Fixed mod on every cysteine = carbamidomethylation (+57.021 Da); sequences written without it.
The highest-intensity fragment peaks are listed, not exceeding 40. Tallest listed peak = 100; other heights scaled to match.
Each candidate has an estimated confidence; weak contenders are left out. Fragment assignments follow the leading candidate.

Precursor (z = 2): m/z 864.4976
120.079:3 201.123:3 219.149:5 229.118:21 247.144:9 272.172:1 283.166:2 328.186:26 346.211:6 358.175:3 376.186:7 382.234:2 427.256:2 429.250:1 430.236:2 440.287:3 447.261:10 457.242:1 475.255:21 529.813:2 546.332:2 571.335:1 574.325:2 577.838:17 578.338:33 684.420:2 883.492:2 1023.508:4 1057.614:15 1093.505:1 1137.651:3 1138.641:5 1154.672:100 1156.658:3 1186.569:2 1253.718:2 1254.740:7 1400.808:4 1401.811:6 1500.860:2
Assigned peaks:
y2 272.172
y5 571.335
y6 684.420
y9 1057.614
y10 1154.672
y10++ 577.838
y12 1400.808
b2 229.118
b3 328.186
b4 475.255
b5 574.325
y10-NH3 1137.651
b4-H2O 457.242
a2 201.123
a4 447.261
a5 546.332
internal VF-CO 219.149
internal VF 247.144
internal VFV 346.211
internal PPY 358.175
internal EVF 376.186
imm. F 120.079
y12 iso1 1401.811
Interpretation: VEVFVPPYLLNGKPR
Assignment confidence: near certain
Calculated mass: 1726.9770 Da
Error: +2.1 ppm
Bonds covered: 8 of 14
Protein match: WSC domain-containing protein (SMACR_04850, A0A8S8ZXU5)
Observed mass: 1726.981 Da
Order not fixed by the main ion series: V1-E2, P7-L9, N11-K13, P14-R15

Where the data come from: Biological source: Sordaria macrospora. The proteins underwent trypsin digestion.